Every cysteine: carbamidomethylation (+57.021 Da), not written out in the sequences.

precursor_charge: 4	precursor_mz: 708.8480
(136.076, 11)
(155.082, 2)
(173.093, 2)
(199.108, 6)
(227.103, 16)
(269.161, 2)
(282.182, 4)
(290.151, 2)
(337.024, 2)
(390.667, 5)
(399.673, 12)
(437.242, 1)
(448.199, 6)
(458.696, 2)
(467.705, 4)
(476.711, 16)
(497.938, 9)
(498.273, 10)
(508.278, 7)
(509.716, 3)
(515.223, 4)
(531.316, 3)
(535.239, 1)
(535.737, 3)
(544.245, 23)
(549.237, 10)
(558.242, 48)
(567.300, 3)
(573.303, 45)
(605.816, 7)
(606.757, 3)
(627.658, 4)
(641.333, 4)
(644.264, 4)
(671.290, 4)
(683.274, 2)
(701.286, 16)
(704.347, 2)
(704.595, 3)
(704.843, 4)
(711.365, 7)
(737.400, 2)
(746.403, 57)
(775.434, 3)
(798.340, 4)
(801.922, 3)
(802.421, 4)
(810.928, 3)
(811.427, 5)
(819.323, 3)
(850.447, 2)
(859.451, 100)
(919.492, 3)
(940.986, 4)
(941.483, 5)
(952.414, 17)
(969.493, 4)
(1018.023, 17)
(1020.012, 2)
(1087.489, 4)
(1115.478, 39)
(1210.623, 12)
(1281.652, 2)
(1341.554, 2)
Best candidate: GGREDEGPPGYPEPLAPGHGSPFPSLSK
Confidence: very high
Close rivals: nothing close
Theoretical neutral mass: 2831.3515 Da
Precursor error: +4.0 ppm
Cleavages seen: 14 of 27
Taxon: Homo sapiens
Observed mass: 2831.363 Da
Order taken from the database: G1-D5, P14-L15, P17-H19, G20-S21, P22-F23, P24-K28
Assigned peaks: {"531.32": "y5", "775.43": "y7", "919.49": "y9", "1210.62": "y12", "605.82": "y12(2+)", "1281.65": "y13", "641.33": "y13(2+)", "746.40": "y15(2+)", "497.94": "y15(3+)", "810.93": "y16(2+)", "859.45": "y17(2+)", "573.30": "y17(3+)", "940.99": "y18(2+)", "627.66": "y18(3+)", "969.49": "y19(2+)", "1018.02": "y20(2+)", "711.37": "y21(3+)", "515.22": "b5", "644.26": "b6", "701.29": "b7", "798.34": "b8", "399.67": "b8(2+)", "448.20": "b9(2+)", "952.41": "b10", "476.71": "b10(2+)", "1115.48": "b11", "558.24": "b11(2+)", "671.29": "b13(2+)", "737.40": "y15-H2O(2+)", "801.92": "y16-H2O(2+)", "850.45": "y17-H2O(2+)", "683.27": "b7-H2O", "390.67": "b8-H2O(2+)", "467.71": "b10-H2O(2+)", "549.24": "b11-H2O(2+)", "1087.49": "a11", "704.35": "p-H2O(4+)", "704.60": "p-NH3(4+)", "155.08": "internal-GP", "199.11": "internal-PE-CO", "227.10": "internal-PE", "282.18": "internal-PLA", "437.24": "internal-PEPL", "508.28": "internal-PEPLA", "544.25": "internal-PGYPE", "136.08": "imm. Y", "498.27": "y15(3+) M+1", "704.84": "p-NH3(4+) M+1", "802.42": "y16-H2O(2+) M+1", "811.43": "y16(2+) M+1", "941.48": "y18(2+) M+1"}

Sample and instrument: The specimen is from Homo sapiens. Fragmentation technique: HCD.